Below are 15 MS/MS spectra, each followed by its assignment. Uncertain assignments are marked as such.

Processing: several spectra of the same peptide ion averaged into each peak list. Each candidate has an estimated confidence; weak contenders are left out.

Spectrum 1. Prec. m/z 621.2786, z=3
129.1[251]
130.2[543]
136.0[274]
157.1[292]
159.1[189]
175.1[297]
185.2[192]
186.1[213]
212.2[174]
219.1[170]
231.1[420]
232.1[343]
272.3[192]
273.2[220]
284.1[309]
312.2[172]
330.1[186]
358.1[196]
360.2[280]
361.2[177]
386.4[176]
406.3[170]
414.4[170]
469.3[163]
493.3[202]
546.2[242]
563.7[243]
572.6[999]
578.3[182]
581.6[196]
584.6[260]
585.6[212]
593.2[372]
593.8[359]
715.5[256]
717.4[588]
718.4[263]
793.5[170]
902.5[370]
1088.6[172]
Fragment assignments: y1 (175.1) | y3 (360.2) | y4 (546.2) | y6 (717.4) | y8 (902.5) | y10 (1088.6) | y11^2+ (593.2) | b4 (330.1) | b5 (493.3) | y1-H2O (157.1) | b4-H2O (312.2) | imm Y (136.0) | imm W (159.1) | y6 M+1 (718.4)
Best match: GSGQYPSPGEGQGNWQGR (99%)

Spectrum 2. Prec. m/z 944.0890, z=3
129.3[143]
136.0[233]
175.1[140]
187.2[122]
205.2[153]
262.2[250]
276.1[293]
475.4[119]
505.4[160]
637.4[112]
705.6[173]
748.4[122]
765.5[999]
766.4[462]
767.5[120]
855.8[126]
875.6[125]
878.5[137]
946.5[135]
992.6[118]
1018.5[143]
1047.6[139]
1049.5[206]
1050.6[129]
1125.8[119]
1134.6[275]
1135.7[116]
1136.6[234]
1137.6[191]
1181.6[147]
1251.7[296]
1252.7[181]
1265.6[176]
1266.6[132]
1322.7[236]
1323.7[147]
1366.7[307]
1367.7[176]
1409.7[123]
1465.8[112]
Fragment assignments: y1 (175.1) | y2 (262.2) | y4 (505.4) | y6 (765.5) | y7 (878.5) | y8 (992.6) | y9 (1049.5) | y10 (1136.6) | y11 (1251.7) | y12 (1322.7) | b6 (637.4) | b9 (1018.5) | b10 (1181.6) | b12 (1409.7) | b12^2+ (705.6) | y6-NH3 (748.4) | imm Y (136.0) | y6 M+1 (766.4) | y9 M+1 (1050.6) | y10 M+1 (1137.6) | y11 M+1 (1252.7) | y12 M+1 (1323.7)
Best match: GNNVDHFSM(+15.99)YLDVADSGNLPYGWSR (99%)

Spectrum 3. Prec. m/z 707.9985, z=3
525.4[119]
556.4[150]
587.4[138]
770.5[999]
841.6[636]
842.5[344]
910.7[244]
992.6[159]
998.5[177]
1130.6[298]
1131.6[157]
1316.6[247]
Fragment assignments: y6 (770.5) | y7 (841.6) | y9 (1130.6) | y10 (1316.6) | b9 (992.6) | y7 M+1 (842.5) | y9 M+1 (1131.6)
Best match: GLIGVNHDWC(+57.02)EAFSTYPR (60%)

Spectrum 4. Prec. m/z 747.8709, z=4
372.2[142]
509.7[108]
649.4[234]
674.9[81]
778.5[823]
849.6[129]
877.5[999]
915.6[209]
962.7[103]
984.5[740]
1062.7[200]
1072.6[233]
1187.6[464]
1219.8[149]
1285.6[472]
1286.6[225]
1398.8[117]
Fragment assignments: y8 (984.5) | y11 (1285.6) | y12 (1398.8) | b5 (649.4) | b6 (778.5) | b7 (877.5) | b11 (1219.8) | b12^2+ (674.9) | a7 (849.6) | a8 (962.7) | y11 M+1 (1286.6)
Best match: IRYTDEVLSAAEELLVDSPDTDMHIR (90%)

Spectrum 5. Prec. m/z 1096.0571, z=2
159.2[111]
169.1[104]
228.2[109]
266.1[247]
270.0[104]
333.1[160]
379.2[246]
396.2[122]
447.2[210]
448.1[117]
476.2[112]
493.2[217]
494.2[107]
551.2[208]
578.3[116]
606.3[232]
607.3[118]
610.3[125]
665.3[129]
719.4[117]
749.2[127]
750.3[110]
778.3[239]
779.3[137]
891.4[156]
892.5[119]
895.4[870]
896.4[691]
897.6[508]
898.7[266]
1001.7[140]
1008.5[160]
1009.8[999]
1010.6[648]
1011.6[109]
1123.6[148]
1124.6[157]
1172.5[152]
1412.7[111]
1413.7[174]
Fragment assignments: y2 (333.1) | y3 (447.2) | y4 (610.3) | y7 (895.4) | y8 (1008.5) | y11 (1413.7) | y17^2+ (1009.8) | b3 (270.0) | b6 (551.2) | b7 (665.3) | b8 (778.3) | b9 (891.4) | imm W (159.2) | b8 M+1 (779.3)
Best match: GDPPALNIIQ(+0.98)YIPSTYNWK (90%); alternatively GDPPALNIIQYIPSTYN(+0.98)WK (5%)

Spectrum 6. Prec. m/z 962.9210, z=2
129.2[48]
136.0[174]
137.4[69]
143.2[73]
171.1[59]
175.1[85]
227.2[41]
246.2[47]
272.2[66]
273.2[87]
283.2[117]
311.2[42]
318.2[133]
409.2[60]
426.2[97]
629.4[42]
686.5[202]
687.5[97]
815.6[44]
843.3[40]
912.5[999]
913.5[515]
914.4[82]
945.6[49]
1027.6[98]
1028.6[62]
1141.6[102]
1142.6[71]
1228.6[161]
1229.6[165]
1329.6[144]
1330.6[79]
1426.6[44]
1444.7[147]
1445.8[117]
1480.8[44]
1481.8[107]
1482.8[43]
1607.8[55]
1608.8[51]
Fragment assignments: y1 (175.1) | y2 (246.2) | y3 (409.2) | y5 (629.4) | y6 (686.5) | y7 (815.6) | y8 (912.5) | y9 (1027.6) | y10 (1141.6) | y11 (1228.6) | y12 (1329.6) | y13 (1444.7) | y14 (1607.8) | b2 (171.1) | b3 (318.2) | y13-H2O (1426.6) | a2 (143.2) | imm Y (136.0) | y6 M+1 (687.5) | y8 M+1 (913.5) | y9 M+1 (1028.6) | y10 M+1 (1142.6) | y12 M+1 (1330.6) | y13 M+1 (1445.8) | y14 M+1 (1608.8)
Best match: GLFYDTSNDPEGGYYAR (99%)

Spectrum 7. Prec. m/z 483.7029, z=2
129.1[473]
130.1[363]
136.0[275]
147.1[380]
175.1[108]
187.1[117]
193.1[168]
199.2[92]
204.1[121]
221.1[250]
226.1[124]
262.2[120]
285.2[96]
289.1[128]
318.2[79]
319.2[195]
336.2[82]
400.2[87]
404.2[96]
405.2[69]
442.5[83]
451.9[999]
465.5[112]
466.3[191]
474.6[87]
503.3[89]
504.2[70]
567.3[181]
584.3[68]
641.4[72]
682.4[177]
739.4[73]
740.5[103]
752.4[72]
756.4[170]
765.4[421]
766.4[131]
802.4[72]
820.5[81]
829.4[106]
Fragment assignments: y1 (147.1) | y2 (262.2) | y3 (319.2) | y4 (466.3) | y5 (567.3) | y6 (682.4) | y7 (829.4) | b2 (285.2) | b3 (400.2) | b7 (820.5) | y1-H2O (129.1) | b7-H2O (802.4) | p-H2O^2+ (474.6)
Best match: HM(+15.99)DTFGDK (99%)

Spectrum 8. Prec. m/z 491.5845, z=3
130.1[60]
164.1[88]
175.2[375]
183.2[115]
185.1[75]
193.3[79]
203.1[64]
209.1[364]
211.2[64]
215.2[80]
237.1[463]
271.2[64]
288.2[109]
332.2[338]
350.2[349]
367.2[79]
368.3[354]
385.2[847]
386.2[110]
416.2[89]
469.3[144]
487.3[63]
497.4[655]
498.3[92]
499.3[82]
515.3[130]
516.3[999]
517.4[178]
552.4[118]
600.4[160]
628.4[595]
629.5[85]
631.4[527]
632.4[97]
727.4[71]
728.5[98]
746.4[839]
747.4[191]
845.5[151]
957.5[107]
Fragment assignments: y1 (175.2) | y2 (288.2) | y3 (385.2) | y3^2+ (193.3) | y4 (516.3) | y5 (631.4) | y6 (746.4) | y7 (845.5) | b2 (237.1) | b3 (350.2) | b4 (497.4) | b5 (628.4) | b6 (727.4) | b8 (957.5) | y2-NH3 (271.2) | y3-H2O (367.2) | y3-NH3 (368.3) | b3-H2O (332.2) | a2 (209.1) | a4 (469.3) | a5 (600.4) | y3 M+1 (386.2) | y4 M+1 (517.4) | b5 M+1 (629.5) | y5 M+1 (632.4) | y6 M+1 (747.4)
Best match: HVIFMVDDMPIR (99%)

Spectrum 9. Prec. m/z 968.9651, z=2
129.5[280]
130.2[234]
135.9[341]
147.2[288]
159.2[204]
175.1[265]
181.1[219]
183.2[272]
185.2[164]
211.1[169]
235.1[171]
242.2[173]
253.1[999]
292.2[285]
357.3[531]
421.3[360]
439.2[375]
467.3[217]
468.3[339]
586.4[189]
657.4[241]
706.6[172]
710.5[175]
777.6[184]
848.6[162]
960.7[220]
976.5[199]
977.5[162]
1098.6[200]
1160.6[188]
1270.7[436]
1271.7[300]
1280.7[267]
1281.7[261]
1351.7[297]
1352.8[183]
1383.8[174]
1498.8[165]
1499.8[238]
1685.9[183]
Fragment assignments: y1 (147.2) | y3 (357.3) | y6 (777.6) | y7 (848.6) | y11 (1280.7) | y12 (1351.7) | y13 (1498.8) | b2 (253.1) | b3 (439.2) | b4 (586.4) | b5 (657.4) | b8 (976.5) | b10 (1160.6) | y1-NH3 (130.2) | y2-H2O (242.2) | y4-H2O (467.3) | y4-NH3 (468.3) | b2-H2O (235.1) | b3-H2O (421.3) | imm Y (135.9) | imm W (159.2) | y11 M+1 (1281.7) | y12 M+1 (1352.8)
Best match: HDWFAGFDIAYEQPIK (99%)

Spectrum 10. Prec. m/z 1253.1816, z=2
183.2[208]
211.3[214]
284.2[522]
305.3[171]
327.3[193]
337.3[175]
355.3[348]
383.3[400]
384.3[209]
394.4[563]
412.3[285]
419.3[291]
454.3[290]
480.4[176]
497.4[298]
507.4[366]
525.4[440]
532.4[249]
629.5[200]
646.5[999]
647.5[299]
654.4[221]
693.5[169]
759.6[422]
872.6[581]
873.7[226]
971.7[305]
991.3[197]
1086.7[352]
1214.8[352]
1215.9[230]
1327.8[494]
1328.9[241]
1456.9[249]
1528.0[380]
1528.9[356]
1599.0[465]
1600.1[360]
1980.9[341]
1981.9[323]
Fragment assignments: y3 (305.3) | y4 (419.3) | y5 (532.4) | y6 (646.5) | y7 (759.6) | y8 (872.6) | y9 (971.7) | y10 (1086.7) | y11 (1214.8) | y12 (1327.8) | y13 (1456.9) | y14 (1528.0) | y15 (1599.0) | y19^2+ (991.3) | b5 (412.3) | b6 (525.4) | b8 (693.5) | y6-NH3 (629.5) | b5-H2O (394.4) | b6-H2O (507.4) | a6 (497.4) | y6 M+1 (647.5) | y8 M+1 (873.7) | y11 M+1 (1215.9) | y12 M+1 (1328.9) | y14 M+1 (1528.9) | y15 M+1 (1600.1)
Best match: GLSGPLPADVAAELQDVLINLNGTK (99%)

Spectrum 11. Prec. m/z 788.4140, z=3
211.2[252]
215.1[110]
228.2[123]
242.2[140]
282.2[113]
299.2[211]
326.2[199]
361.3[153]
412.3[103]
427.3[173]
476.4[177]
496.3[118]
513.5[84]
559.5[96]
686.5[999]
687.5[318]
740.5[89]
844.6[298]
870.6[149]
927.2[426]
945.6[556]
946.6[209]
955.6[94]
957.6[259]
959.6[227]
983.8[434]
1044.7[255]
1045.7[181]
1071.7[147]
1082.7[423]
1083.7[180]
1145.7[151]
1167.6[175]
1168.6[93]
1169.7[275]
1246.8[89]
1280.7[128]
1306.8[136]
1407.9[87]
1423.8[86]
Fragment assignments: y3 (361.3) | y4 (476.4) | y6 (686.5) | y8 (870.6) | y10 (1082.7) | y11 (1169.7) | y12 (1306.8) | y13 (1407.9) | y17^2+ (927.2) | y18^2+ (983.8) | y2-H2O (242.2) | a3 (228.2) | a4 (299.2) | y6 M+1 (687.5) | y10 M+1 (1083.7)
Best match: GVVAALC(+57.02)DVATHSPDAIPIDTIK (90%)

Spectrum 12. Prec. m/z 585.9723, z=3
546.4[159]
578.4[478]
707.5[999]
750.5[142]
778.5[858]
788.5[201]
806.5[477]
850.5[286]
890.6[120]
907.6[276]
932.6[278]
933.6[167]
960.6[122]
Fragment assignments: y8 (806.5) | y9 (907.6) | b5 (578.4) | b6 (707.5) | b7 (778.5) | y5-NH3 (546.4) | y8-H2O (788.5) | y9-NH3 (890.6) | y10-H2O (960.6) | b9-H2O (932.6) | a7 (750.5) | b9-H2O M+1 (933.6)
Best match: HLVEVEAATATAGPAYR (90%)

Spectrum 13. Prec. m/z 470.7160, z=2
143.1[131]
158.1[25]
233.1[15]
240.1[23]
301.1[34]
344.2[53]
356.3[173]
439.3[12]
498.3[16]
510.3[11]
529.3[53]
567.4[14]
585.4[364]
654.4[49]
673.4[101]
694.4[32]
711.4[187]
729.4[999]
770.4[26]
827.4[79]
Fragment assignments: y8 (770.4) | y9 (827.4) | y1-NH3 (158.1) | y3-H3PO4 (301.1) | y7-H3PO4 (585.4) | y9-H3PO4 (729.4) | b3-H2O (240.1) | a2 (143.1) | a5 (344.2)
Best match: IGSGGLGS(+79.97)GR (75%); alternatively IGS(+79.97)GGLGSGR (15%)

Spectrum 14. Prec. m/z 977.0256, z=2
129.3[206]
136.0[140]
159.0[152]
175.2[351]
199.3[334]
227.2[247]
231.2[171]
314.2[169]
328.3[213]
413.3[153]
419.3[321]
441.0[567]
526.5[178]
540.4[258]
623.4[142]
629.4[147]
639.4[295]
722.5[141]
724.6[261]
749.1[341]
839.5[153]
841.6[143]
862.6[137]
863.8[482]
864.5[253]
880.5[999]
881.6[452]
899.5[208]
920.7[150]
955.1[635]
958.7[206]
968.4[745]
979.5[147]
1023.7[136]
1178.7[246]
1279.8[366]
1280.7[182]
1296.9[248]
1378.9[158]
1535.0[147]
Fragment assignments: y1 (175.2) | y3 (419.3) | y7 (880.5) | y11 (1296.9) | y13^2+ (749.1) | y15^2+ (863.8) | y16^2+ (920.7) | b2 (227.2) | b3 (328.3) | b9 (958.7) | b14 (1535.0) | y7-H2O (862.6) | y10-NH3 (1178.7) | b5-H2O (540.4) | b6-H2O (639.4) | b8-H2O (841.6) | a2 (199.3) | a6 or y5-NH3 (629.4) | a12 or y11-NH3 (1279.8) | b13 or y12-NH3 (1378.9) | p-H2O^2+ (968.4) | y7 M+1 (881.6)
Best match: ILTETVTTVDFSARPFR (99%)

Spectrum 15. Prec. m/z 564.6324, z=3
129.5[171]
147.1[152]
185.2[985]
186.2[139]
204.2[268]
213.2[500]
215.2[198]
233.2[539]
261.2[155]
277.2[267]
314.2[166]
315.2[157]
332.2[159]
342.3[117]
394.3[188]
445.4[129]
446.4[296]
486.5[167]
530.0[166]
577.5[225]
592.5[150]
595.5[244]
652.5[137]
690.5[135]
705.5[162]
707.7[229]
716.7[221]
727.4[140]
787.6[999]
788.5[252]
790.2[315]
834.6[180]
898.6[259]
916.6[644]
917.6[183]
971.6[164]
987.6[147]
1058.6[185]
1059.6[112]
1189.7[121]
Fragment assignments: y1 (147.1) | y2 (204.2) | y3 (332.2) | y4 (445.4) | y5 (592.5) | y6 (705.5) | y7 (834.6) | y8 (971.6) | y8^2+ (486.5) | y9 (1058.6) | y9^2+ (530.0) | y10 (1189.7) | y10^2+ (595.5) | y12^2+ (716.7) | y13^2+ (790.2) | b2 (261.2) | b8 (987.6) | y3-H2O (314.2) | y12-H2O^2+ (707.7) | a2 (233.2) | y9 M+1 (1059.6)
Best match: IFEIMSHELFLQGK (99%)

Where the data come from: Sample source (organism): Zea mays. Fragmentation | HCD. Fragment m/z values are accurate only to about 0.5.